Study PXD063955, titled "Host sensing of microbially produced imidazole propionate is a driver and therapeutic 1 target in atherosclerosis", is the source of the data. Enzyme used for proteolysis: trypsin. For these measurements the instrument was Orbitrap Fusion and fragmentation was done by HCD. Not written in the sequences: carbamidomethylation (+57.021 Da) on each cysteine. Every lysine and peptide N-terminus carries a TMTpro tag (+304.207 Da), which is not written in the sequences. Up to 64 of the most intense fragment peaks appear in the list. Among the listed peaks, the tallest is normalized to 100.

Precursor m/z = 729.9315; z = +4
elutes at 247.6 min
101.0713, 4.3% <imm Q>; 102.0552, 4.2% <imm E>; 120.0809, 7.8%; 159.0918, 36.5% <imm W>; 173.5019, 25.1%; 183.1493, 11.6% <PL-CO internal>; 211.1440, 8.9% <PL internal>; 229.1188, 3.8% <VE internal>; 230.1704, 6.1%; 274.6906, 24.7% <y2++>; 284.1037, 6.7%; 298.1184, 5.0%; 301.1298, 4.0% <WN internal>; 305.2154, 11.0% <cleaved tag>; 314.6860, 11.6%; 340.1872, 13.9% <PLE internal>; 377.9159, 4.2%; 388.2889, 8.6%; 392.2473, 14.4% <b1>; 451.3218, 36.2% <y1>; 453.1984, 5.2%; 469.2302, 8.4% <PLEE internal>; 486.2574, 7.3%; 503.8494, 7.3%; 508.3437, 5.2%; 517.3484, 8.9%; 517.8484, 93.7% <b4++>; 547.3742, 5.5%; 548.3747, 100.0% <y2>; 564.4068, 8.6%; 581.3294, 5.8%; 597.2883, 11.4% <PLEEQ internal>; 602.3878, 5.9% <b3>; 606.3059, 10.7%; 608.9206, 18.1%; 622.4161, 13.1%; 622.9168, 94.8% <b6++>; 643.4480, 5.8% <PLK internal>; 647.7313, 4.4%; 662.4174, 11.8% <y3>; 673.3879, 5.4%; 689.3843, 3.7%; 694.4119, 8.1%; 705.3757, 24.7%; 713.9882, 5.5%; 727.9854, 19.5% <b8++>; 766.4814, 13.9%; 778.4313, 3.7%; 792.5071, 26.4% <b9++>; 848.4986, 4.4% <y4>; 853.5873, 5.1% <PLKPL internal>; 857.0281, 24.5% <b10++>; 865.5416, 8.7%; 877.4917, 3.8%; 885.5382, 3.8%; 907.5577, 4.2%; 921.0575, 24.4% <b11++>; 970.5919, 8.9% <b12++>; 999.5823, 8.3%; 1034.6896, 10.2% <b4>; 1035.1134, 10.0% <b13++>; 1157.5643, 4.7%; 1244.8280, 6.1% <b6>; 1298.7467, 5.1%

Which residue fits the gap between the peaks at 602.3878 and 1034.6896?
Gap 432.3018: lysine (K) with a TMTpro tag, residue mass 432.3021.

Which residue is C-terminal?
Lysine (K)

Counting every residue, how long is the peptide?
Residues: 17.

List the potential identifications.
1. SPLKPLPLEEQVEWNPK, probability 99%
Looks chimeric with: DGEVPPEEFSSFIK (3+, m/z 730.39): y2 564.4068; b3 606.3059; b4 705.3757; y5 885.5382; b8 1157.5643